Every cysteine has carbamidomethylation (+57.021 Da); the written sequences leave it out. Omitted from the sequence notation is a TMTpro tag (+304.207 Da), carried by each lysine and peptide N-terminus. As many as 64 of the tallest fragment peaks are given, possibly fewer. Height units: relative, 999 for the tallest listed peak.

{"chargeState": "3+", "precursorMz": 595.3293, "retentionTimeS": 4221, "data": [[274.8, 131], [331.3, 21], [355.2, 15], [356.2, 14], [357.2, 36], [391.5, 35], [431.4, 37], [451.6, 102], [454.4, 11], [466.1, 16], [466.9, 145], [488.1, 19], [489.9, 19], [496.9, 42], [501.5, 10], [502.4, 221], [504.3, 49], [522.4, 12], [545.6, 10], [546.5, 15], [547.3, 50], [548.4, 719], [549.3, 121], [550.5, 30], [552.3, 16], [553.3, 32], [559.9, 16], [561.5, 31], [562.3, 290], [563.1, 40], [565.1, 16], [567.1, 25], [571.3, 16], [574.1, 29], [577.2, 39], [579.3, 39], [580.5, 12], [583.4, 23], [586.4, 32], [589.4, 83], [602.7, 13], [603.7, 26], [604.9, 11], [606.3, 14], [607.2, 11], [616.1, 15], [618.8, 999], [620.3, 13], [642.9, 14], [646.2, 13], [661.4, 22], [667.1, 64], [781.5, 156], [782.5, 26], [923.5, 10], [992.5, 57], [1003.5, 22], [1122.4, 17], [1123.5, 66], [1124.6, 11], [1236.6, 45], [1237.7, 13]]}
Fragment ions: 548.4 -> y2 +PK | 274.8 -> y2++ | 992.5 -> b6 | 496.9 -> b6++ | 1123.5 -> b7 +M | 1236.6 -> b8 +L | 618.8 -> b8++ | 562.3 -> y7++ or b7++ | 589.4 -> precursor-H2O+++ | 549.3 -> y2 M+1 | 1124.6 -> b7 M+1 | 1237.7 -> b8 M+1
Peptide matches:
1. LQDDSEMLPK (0.99)
Formula: C65[13C]14H132N14[15N]4O25S; Calculated mass: 1782.9683 Da; Share of listed intensity explained: 61%; Backbone bonds with an ion: 3 of 9; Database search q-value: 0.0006; Taxon: Homo sapiens

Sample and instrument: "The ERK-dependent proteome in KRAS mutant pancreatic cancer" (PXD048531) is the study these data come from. The biological material was derived from Homo sapiens. Urea lysis, reduction/alkylation, LysC/trypsin digestion, TMTpro 16-plex labelling, high-pH RP fractionation (24 proteome fractions; Fe-NTA then TiO2 phosphoenrichment), nanoLC C18 120 min on Orbitrap Fusion Lumos, SPS-MS3 for proteome, HCD MS2 for phosphoproteome. For digestion, trypsin was used. The peptide ions were fragmented by CID; the mass spectrometer was Orbitrap Fusion Lumos. Fragment masses are of low resolution, good to about 0.5 m/z.